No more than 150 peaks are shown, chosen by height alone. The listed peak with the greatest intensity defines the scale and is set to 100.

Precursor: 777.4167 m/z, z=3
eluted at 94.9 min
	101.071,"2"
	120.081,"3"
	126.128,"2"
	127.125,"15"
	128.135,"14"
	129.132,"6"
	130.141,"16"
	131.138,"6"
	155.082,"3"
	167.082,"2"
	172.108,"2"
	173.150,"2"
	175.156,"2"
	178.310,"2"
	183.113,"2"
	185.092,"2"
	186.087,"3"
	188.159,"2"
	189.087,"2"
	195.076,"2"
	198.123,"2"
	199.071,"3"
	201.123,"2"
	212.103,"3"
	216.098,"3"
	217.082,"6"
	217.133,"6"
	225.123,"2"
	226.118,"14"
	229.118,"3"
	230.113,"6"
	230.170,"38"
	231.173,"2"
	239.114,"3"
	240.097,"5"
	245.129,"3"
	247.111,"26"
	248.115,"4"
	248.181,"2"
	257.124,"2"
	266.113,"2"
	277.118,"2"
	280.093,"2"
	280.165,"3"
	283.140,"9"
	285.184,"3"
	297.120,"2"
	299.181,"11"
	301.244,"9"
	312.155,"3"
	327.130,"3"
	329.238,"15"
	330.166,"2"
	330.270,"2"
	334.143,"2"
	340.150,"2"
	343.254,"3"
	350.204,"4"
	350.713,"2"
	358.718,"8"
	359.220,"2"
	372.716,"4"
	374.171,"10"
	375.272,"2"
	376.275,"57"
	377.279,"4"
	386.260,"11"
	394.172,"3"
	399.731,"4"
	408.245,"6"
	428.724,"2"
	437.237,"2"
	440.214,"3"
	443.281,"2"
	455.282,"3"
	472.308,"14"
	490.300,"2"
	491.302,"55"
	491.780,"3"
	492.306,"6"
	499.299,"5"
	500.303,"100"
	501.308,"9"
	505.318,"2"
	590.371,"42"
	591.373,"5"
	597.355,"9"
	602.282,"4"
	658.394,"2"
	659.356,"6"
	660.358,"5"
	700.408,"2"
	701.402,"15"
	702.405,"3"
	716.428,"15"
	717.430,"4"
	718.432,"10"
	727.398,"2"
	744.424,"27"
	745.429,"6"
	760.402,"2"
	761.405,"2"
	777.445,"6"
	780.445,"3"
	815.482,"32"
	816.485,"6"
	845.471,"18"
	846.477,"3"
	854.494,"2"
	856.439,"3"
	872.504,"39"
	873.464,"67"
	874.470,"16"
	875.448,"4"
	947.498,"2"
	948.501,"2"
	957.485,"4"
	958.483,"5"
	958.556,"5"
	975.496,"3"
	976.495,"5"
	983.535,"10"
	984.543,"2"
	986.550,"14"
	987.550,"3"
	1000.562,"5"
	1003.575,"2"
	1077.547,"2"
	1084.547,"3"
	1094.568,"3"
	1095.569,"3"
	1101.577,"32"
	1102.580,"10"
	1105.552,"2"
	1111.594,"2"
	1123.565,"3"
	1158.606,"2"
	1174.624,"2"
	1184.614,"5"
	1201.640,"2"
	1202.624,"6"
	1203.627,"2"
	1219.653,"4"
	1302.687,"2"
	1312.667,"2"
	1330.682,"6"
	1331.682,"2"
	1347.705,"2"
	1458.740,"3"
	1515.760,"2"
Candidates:
1. (tmt)-VGNPFELDTQQGPQVDK(tmt): 99%
Molecular formula: C97[13C]8H166N24[15N]2O33; Monoisotopic mass: 2329.2320 Da; Error: -1.6 ppm; Cleavages seen: 16 of 16; Protein match: Aldehyde dehydrogenase X, mitochondrial (Aldh1b1, Q9CZS1); Location: 350-366; Measured neutral mass: 2329.228 Da
Peak identities: 376.275 y1+, 491.302 y2+, 590.371 y3+, 718.432 y4+, 815.482 y5+, 408.245 y5++, 872.504 y6+, 1000.562 y7+, 329.238 b1+, 386.260 b2+, 500.303 b3+, 597.355 b4+, 744.424 b5+, 873.464 b6+, 986.550 b7+, 1101.577 b8+, 1202.624 b9+, 1330.682 b10+, 1458.740 b11+, 1515.760 b12+, 701.402 y4-NH3+, 350.713 y4-H2O++, 399.731 y5-NH3++, 854.494 y6-H2O+, 983.535 y7-NH3+, 491.780 y7-H2O++, 1111.594 y8-NH3+, 727.398 b5-NH3+, 856.439 b6-NH3+, 1084.547 b8-NH3+, 1184.614 b9-H2O+, 1312.667 b10-H2O+, 301.244 a1+, 472.308 a3+, 716.428 a5+, 845.471 a6+, 958.556 a7+, 1174.624 a9+, 1302.687 a10+, 155.082 internal-GP, 186.087 internal-QG, 189.087 internal-DT-CO, 198.123 internal-PQ-CO, 199.071 internal-DT-H2O, 201.123 internal-LD-CO, 212.103 internal-NP, 217.082 internal-DT, 217.133 internal-PF-CO, 226.118 internal-PQ, 229.118 internal-LD, 230.113 internal-TQ, 245.129 internal-PF, 257.124 internal-QQ, 277.118 internal-FE, 283.140 internal-QGP, 312.155 internal-LDT-H2O, 330.166 internal-LDT, 374.171 internal-PFE, 440.214 internal-PQVD, 602.282 internal-PFELD, 101.071 imm. Q, 120.081 imm. F, 230.170 tag ion, 126.128 reporter ion, 127.125 reporter ion, 128.135 reporter ion, 129.132 reporter ion, 130.141 reporter ion, 131.138 reporter ion, 231.173 tag ion iso1, 377.279 y1+ iso1, 492.306 y2+ iso1, 501.308 b3+ iso1, 591.373 y3+ iso1, 702.405 y4-NH3+ iso1, 717.430 a5+ iso1, 745.429 b5+ iso1, 816.485 y5+ iso1, 846.477 a6+ iso1, 874.470 b6+ iso1, 984.543 y7-NH3+ iso1, 987.550 b7+ iso1, 1102.580 b8+ iso1, 1203.627 b9+ iso1, 1331.682 b10+ iso1

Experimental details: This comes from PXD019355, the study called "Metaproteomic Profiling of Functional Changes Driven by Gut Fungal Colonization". Derived from Mus musculus. Recorded for this sample: material: jejunal tissue. Proteins were proteolysed with trypsin. Measured on Orbitrap Fusion Lumos (HCD).